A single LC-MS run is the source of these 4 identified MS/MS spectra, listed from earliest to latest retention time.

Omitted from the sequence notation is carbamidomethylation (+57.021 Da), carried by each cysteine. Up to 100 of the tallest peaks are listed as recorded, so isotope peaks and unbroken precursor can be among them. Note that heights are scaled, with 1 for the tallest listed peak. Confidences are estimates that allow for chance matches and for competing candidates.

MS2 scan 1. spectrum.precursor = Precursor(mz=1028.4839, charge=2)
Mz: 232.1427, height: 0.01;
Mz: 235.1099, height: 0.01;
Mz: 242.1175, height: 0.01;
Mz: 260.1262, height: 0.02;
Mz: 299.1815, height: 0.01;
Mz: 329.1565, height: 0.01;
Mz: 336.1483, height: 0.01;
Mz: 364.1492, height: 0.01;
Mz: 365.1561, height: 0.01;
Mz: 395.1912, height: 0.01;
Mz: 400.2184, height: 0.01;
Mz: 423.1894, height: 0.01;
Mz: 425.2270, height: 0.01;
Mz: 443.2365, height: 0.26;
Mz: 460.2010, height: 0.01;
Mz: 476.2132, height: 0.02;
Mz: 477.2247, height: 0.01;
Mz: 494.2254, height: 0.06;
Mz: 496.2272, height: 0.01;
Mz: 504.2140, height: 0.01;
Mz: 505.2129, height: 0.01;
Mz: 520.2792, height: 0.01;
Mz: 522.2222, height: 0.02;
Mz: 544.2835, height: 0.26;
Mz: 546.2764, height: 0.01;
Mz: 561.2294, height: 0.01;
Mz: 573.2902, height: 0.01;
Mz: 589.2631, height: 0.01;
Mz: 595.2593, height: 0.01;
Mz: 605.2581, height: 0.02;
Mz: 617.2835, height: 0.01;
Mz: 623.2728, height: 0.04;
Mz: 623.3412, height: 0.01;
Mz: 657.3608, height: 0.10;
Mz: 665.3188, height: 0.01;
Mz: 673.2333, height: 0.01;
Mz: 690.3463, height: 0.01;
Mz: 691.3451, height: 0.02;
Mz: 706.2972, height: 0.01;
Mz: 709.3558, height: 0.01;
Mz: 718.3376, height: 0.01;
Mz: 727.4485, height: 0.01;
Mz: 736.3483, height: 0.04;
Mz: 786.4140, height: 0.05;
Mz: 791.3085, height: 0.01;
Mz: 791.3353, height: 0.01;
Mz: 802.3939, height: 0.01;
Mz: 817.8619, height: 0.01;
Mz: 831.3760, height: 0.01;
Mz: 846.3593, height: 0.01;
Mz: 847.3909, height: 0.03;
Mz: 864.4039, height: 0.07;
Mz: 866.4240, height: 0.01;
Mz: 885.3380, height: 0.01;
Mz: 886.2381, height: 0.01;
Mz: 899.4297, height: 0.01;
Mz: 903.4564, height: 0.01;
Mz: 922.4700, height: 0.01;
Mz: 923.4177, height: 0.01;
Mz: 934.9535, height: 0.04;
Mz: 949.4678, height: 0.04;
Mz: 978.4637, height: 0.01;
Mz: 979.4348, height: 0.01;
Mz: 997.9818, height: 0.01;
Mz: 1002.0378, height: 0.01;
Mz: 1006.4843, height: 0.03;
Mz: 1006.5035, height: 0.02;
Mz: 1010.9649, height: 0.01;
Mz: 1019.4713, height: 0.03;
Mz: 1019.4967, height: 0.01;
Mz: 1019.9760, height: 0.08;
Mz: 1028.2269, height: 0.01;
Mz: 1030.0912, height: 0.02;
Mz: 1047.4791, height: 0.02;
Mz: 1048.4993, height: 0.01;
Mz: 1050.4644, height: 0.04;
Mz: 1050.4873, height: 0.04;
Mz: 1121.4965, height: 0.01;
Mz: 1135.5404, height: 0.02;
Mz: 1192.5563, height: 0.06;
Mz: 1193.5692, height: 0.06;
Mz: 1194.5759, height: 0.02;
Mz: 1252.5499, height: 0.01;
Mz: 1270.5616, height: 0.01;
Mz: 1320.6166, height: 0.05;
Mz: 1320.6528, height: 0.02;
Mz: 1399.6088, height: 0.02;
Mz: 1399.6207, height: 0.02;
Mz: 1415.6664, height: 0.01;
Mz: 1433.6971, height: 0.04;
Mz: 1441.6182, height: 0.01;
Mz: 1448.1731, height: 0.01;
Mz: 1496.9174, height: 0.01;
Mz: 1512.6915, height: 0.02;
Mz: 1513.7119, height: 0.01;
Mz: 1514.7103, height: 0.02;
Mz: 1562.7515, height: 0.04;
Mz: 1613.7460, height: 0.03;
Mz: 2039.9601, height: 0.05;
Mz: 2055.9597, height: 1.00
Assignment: TSAYAELQGEGYEITPNGR [very high, 99%]
Mods: none; Precursor mass error: -0.6 ppm; Explained intensity: 79%; Source protein: Stalk-specific protein X (stpX, A0A0H3C927); Taxon: Caulobacter vibrioides; Precursor neutral mass: 2054.953 Da
Assigned peaks:
y2: 232.1427
y4: 443.2365
y5: 544.2835
y6: 657.3608
y7: 786.4140
y8: 949.4678
y9: 1006.5035
y10: 1135.5404
y11: 1192.5563
y12: 1320.6166
y13: 1433.6971
y14: 1562.7515
b3: 260.1262
b4: 423.1894
b5: 494.2254
b6: 623.2728
b7: 736.3483
b8: 864.4039
b10: 1050.4644
b12: 1270.5616
b13: 1399.6088
b14: 1512.6915
b15: 1613.7460
y3-NH3: 329.1565
y4-H2O: 425.2270
y13-H2O: 1415.6664
b3-H2O: 242.1175
b5-H2O: 476.2132
b6-H2O: 605.2581
b7-H2O: 718.3376
b8-NH3: 847.3909
b12-H2O: 1252.5499
a4: 395.1912
prec-H2O(2+): 1019.4713
prec-NH3(2+): 1019.9760
prec: 2055.9597
internal AY: 235.1099
internal YAE: 364.1492
y11 iso1: 1193.5692
y11 iso2: 1194.5759

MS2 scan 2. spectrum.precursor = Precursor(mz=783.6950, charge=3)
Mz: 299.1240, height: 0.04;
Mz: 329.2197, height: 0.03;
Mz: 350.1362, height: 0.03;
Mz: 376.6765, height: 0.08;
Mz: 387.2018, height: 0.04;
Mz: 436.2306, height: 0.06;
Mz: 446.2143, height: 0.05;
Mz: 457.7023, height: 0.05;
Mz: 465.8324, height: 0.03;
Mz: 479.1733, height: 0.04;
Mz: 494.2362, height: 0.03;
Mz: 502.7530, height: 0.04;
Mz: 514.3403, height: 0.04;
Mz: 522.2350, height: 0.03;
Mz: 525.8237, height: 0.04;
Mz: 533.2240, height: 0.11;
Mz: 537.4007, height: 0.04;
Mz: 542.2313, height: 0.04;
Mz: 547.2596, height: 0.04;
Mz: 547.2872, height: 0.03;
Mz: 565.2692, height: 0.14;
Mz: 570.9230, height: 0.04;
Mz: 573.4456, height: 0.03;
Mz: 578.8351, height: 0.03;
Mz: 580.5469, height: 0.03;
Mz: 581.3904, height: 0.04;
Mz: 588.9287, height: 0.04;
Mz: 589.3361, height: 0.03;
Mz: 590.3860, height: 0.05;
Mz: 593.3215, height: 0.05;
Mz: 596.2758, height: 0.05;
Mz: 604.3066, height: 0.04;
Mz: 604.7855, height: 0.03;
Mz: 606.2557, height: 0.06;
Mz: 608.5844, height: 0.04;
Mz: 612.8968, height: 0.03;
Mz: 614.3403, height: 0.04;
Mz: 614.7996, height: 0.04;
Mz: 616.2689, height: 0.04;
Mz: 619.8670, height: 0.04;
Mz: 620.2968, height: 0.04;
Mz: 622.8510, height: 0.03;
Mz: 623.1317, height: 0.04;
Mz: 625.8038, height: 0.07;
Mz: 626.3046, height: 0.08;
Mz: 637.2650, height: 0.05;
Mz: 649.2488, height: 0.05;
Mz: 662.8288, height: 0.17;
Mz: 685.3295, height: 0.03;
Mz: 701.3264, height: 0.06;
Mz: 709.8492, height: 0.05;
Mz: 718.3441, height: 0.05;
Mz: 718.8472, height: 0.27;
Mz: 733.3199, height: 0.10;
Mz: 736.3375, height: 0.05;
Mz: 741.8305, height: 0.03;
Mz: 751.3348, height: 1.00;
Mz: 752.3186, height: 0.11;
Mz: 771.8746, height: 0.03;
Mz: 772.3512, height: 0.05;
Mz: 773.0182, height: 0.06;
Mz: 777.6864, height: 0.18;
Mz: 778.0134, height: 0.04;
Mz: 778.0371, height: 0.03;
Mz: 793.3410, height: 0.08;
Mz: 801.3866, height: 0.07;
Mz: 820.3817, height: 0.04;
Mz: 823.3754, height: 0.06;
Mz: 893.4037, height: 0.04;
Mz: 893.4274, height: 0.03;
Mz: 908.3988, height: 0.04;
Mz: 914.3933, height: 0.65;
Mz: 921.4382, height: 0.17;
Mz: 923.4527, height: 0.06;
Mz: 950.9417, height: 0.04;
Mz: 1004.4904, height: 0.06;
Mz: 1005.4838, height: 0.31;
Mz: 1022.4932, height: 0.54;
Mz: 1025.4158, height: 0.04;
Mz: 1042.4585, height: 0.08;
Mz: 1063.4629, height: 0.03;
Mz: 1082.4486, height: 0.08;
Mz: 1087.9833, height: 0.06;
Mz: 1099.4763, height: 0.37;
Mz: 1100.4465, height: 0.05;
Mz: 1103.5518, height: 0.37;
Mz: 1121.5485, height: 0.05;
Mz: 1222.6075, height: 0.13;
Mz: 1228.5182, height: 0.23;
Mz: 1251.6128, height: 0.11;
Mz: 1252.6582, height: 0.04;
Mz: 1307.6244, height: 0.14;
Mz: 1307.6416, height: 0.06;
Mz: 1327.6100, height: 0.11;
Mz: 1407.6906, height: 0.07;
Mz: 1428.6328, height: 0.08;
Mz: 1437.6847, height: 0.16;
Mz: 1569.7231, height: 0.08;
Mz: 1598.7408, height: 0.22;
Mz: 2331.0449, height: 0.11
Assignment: KPYNDFGVTVEGQYGEENFR [very high, 99%]
Mods: none; Precursor mass error: -3.3 ppm; Explained intensity: 54%; Source protein: TonB-dependent receptor (CCNA_00210, A0A0H3C4Q2); Taxon: Caulobacter vibrioides; Precursor neutral mass: 2348.063 Da
Assigned peaks:
y3: 436.2306
y4: 565.2692
y6: 751.3348
y7: 914.3933
y7(2+): 457.7023
y8: 1042.4585
y9: 1099.4763
y10: 1228.5182
y12: 1428.6328
b8: 921.4382
b9: 1022.4932
b10: 1121.5485
b11(2+): 625.8038
b12: 1307.6244
b13(2+): 718.3441
b14: 1598.7408
b19(2+): 1087.9833
y4-H2O: 547.2596
y6-H2O: 733.3199
y9-NH3: 1082.4486
y10-NH3(2+): 606.2557
b9-H2O: 1004.4904
b10-H2O: 1103.5518
prec-H2O(3+): 777.6864
internal YGE: 350.1362
internal YGEE: 479.1733
b11(2+) iso1: 626.3046

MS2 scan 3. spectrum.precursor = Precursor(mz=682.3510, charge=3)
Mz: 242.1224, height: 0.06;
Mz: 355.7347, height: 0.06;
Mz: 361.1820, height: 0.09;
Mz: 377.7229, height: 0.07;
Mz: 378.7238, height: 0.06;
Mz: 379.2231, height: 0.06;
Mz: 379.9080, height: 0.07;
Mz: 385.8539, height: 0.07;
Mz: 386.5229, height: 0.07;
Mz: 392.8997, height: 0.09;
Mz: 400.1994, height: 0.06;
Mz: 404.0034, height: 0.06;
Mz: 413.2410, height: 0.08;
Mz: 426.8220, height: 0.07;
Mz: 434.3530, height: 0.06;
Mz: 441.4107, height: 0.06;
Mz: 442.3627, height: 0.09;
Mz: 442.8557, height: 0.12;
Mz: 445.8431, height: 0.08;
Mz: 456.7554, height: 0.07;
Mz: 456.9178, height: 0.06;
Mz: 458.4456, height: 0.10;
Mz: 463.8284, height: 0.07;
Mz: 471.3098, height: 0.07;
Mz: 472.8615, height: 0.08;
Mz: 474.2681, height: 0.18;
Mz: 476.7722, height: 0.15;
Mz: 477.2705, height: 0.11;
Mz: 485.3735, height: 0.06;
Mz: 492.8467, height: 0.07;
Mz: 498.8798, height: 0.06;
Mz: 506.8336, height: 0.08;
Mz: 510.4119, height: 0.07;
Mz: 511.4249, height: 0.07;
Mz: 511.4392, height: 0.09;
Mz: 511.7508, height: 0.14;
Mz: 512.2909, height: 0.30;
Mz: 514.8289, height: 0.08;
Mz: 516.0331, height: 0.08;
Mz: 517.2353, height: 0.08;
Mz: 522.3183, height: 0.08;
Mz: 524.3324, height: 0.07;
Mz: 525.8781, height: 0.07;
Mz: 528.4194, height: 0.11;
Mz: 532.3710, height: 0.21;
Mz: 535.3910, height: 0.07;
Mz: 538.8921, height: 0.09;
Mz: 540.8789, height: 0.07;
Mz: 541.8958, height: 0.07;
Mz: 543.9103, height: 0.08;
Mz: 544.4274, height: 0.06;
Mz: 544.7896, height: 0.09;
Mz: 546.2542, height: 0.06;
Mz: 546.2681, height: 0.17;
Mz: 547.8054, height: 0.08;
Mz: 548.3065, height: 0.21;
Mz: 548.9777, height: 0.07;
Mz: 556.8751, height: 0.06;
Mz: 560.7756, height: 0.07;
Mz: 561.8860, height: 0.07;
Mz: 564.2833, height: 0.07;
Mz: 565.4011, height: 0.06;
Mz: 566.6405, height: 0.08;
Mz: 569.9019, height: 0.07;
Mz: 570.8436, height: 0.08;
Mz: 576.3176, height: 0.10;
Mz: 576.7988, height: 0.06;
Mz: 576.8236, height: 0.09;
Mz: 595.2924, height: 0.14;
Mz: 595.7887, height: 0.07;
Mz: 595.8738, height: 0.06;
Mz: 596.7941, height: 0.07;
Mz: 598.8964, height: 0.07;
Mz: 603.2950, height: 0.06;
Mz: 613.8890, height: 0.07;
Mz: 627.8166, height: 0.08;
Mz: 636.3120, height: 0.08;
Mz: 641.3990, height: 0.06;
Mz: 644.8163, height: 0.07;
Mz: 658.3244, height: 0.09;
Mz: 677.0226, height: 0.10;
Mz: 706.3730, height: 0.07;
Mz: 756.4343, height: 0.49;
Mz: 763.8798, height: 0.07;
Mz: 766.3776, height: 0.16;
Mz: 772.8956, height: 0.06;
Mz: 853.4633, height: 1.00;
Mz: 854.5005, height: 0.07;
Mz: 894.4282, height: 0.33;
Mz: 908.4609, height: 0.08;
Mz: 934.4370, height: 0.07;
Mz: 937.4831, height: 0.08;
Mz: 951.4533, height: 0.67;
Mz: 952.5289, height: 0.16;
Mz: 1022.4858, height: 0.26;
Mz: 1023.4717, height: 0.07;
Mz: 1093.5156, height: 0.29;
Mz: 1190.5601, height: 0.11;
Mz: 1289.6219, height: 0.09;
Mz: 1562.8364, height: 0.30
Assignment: RAGAAGALGGAVAAGQEYIEGR [high, 90%]
Mods: none; Precursor mass error: -6.8 ppm; Explained intensity: 38%; Source protein: OAR protein (CCNA_00974, A0A0H3C6X0); Taxon: Caulobacter vibrioides; Precursor neutral mass: 2044.031 Da
Assigned peaks:
y3: 361.1820
y4: 474.2681
y6: 766.3776
y7: 894.4282
y8: 951.4533
y9: 1022.4858
y9(2+): 511.7508
y10: 1093.5156
y11(2+): 596.7941
b11: 853.4633
b12: 952.5289
b12(2+): 476.7722
b13(2+): 512.2909
b14(2+): 547.8054
b15(2+): 576.3176
y8-NH3: 934.4370
y16-NH3(2+): 772.8956
b12(2+) iso1: 477.2705
b15(2+) iso1: 576.8236

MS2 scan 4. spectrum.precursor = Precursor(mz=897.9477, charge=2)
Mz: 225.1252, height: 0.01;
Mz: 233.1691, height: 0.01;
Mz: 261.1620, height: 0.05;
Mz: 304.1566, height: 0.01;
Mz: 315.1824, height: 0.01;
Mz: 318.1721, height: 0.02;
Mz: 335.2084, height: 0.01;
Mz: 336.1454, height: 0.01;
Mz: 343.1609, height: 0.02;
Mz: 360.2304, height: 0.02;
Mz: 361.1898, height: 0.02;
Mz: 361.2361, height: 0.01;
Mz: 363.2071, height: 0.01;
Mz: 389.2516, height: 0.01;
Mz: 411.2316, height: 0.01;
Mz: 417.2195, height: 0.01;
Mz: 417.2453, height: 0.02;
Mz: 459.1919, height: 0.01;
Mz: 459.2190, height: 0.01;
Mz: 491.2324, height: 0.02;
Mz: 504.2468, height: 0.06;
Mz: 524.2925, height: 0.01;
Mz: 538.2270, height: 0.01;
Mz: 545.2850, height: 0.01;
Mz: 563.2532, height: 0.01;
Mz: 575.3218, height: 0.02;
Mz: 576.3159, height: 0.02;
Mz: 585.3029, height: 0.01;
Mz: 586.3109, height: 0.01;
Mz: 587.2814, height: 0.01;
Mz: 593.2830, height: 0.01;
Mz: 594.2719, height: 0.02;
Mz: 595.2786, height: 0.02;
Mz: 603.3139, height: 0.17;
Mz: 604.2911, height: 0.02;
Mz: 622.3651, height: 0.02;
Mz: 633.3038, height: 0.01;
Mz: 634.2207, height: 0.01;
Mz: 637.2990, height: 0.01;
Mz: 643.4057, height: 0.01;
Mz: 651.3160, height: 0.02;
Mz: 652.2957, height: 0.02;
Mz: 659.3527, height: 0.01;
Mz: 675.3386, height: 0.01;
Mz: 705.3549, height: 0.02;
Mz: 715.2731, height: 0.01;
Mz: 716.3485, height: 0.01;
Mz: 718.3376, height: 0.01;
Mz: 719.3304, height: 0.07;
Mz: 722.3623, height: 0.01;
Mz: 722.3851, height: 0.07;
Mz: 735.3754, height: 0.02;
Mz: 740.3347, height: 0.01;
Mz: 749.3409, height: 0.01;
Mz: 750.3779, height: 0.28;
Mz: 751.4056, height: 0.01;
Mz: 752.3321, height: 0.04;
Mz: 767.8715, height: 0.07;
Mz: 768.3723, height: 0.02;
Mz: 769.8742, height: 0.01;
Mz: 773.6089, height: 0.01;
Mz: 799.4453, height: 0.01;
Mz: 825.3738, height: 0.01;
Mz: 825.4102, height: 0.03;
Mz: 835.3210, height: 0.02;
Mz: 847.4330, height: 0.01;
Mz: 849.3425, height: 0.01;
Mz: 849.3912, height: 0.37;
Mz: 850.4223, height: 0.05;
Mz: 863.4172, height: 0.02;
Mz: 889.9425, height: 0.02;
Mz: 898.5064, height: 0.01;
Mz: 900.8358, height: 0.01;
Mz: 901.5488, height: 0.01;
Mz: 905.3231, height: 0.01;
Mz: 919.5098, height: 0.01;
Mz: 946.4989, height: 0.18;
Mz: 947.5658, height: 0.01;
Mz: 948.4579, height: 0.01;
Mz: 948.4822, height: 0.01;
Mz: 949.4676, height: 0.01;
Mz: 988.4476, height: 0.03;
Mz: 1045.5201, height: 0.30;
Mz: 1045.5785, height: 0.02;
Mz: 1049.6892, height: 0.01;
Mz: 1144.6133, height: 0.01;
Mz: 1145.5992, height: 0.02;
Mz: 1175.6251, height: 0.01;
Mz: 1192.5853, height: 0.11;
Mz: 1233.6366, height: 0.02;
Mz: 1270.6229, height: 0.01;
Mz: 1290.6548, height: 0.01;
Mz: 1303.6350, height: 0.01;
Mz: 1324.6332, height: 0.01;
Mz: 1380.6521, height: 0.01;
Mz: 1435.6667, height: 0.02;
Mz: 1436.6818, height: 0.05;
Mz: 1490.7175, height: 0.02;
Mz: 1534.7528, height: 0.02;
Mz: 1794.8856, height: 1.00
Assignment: FLVGGEFPVPTGSDTSGK [very high, 99%]
Mods: none; Precursor mass error: -1.5 ppm; Explained intensity: 73%; Source protein: Outer membrane pilus secretion channel CpaC (cpaC, A0A0H3CC36); Taxon: Caulobacter vibrioides; Precursor neutral mass: 1793.881 Da
Assigned peaks:
y6: 594.2719
y8: 752.3321
y9: 849.3912
y10: 948.4579
y11: 1045.5201
y12: 1192.5853
y15: 1435.6667
y15(2+): 718.3376
y16: 1534.7528
y16(2+): 767.8715
b2: 261.1620
b3: 360.2304
b4: 417.2453
b6: 603.3139
b7: 750.3779
b8: 847.4330
b9: 946.4989
b11: 1144.6133
y13-H2O: 1303.6350
b6-H2O: 585.3029
b13-H2O: 1270.6229
a2: 233.1691
a4: 389.2516
a6: 575.3218
a7: 722.3851
prec: 1794.8856
internal VGGE: 343.1609
b6-H2O iso1: 586.3109
y6 iso1: 595.2786
y16(2+) iso1: 768.3723
y10 iso1: 949.4676

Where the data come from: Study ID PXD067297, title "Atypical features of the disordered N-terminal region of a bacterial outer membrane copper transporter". The sample analysed here came from Caulobacter vibrioides NA1000. Periplasmic/OM extraction with Zwittergent, FASP digestion with trypsin or trypsin/Glu-C, nanoElute C18 column, timsTOF Pro PASEF, Mascot search. Recorded for this sample: strain: NA1000; medium: PYE. Proteins were subjected to digestion with trypsin. Mass spectrometer: timsTOF Pro.